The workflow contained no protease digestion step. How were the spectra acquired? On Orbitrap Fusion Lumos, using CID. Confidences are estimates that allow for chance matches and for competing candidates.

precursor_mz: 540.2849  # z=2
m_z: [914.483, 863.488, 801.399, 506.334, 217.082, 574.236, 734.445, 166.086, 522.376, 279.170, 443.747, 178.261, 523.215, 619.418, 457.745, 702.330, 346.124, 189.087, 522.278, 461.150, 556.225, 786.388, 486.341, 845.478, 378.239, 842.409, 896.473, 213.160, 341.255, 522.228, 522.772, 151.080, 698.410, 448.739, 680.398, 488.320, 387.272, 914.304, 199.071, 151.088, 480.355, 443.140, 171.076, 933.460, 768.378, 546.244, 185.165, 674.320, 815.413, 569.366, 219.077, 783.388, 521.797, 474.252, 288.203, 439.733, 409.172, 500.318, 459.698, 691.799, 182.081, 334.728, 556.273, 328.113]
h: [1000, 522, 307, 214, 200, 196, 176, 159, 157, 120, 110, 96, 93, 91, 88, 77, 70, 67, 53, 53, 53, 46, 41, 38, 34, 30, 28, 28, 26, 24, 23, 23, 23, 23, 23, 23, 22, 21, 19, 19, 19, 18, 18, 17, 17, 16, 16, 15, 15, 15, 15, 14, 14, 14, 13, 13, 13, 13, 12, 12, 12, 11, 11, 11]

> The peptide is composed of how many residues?
Its length is 9 residues.

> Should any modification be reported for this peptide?
No, there is none to report.

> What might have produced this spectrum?
SEEDLKVLF
Assignment confidence: 0.99

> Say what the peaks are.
{"166.086": "y1", "185.165": "VL-28 internal", "189.087": "a2", "199.071": "b2-18", "213.160": "VL internal", "217.082": "b2", "279.170": "y2", "328.113": "b3-18", "341.255": "LKV internal", "346.124": "b3", "378.239": "y3", "443.140": "b4-18", "448.739": "b8-18(2+)", "457.745": "b8(2+)", "461.150": "b4", "488.320": "y4-18", "506.334": "y4", "546.244": "a5", "556.225": "b5-18", "574.236": "b5", "619.418": "y5", "702.330": "b6", "734.445": "y6", "783.388": "b7-18", "801.399": "b7", "845.478": "y7-18", "863.488": "y7", "896.473": "b8-18", "914.483": "b8"}